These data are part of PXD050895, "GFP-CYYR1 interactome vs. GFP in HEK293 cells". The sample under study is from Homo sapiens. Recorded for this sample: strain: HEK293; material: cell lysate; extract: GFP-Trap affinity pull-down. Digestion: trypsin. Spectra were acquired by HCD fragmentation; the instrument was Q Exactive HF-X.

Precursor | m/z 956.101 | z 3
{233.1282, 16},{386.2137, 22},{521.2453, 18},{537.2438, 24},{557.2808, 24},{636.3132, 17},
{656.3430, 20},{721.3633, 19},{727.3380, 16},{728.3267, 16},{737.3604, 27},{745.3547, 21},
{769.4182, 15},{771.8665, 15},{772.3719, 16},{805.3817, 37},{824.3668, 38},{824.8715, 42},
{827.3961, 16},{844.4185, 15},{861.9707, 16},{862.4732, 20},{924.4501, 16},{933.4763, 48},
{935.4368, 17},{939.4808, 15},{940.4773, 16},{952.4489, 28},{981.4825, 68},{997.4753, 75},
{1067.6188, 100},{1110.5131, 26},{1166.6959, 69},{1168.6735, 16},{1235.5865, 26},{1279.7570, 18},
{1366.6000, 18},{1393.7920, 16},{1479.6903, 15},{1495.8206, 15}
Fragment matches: {"537.2438": "y5", "636.3132": "y6", "737.3604": "y7", "997.4753": "y9", "805.3817": "b6", "952.4489": "b7", "1235.5865": "b9", "1479.6903": "b11", "933.4763": "y9-64", "924.4501": "a7"}
Possible peptides:
* YDEQIRFPWMLNM(ox)EPYTVSGM(ox)AR (0.85)
Modified residues: oxidation on M13 and oxidation on M21
Calculated mass: 2865.2924 Da
Intensity explained: 29%
Bond coverage: 8 of 22
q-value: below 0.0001
From protein: Ubiquitin carboxyl-terminal hydrolase 24 (USP24, Q9UPU5)
Residues: 1900-1922
Protein's organism: Homo sapiens
Observed mass: 2865.281 Da
Stretches of unproven order: Y1-R6, P8-W9, M10-L11, N12-E14, P15-Y16, S19-R23
Looks chimeric with: TSPMTNLVLPSAVLTPNR [z=2] - y3 386.2137, b7 745.3547, b8 844.4185, y10 1067.6188